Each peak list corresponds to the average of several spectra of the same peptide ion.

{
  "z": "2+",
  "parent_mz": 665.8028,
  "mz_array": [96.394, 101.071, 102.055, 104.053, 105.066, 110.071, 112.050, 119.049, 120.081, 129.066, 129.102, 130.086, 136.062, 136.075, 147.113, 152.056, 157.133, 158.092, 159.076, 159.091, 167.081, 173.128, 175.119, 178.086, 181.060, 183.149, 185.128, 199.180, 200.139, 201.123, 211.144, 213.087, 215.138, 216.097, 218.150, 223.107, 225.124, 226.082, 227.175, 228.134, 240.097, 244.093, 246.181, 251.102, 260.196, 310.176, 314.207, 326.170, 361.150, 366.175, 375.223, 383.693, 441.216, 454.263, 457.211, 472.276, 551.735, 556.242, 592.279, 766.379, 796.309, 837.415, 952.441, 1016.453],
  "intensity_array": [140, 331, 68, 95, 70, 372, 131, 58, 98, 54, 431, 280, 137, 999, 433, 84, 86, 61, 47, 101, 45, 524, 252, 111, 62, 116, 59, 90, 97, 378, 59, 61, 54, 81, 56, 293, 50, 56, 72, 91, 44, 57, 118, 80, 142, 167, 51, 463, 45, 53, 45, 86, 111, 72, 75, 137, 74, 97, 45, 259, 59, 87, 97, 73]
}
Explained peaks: 101.071 [immonium Q], 104.053 [immonium M], 129.102 [y1-H2O], 130.086 [y1-NH3], 136.075 [immonium Y], 147.113 [y1], 223.107 [a2], 251.102 [b2], 310.176 [y2], 326.170 [PLD internal], 361.150 [b3-H2O], 383.693 [y6(2+)], 441.216 [y3], 457.211 [PLDM internal], 556.242 [y4], 766.379 [y6], 837.415 [y7], 952.441 [y8]
Best match: YSQN[Deamidated]APLDMYK, confident
PTMs: deamidation on N4
Theoretical neutral mass: 1329.5911 Da
From protein: Fumarate hydratase class I, aerobic (fumA, P0AC33)
Species: Escherichia coli
Order not shown by the fragments: Y1-S2, P6-L7

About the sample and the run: Species sampled: Escherichia coli. Fragmented using HCD.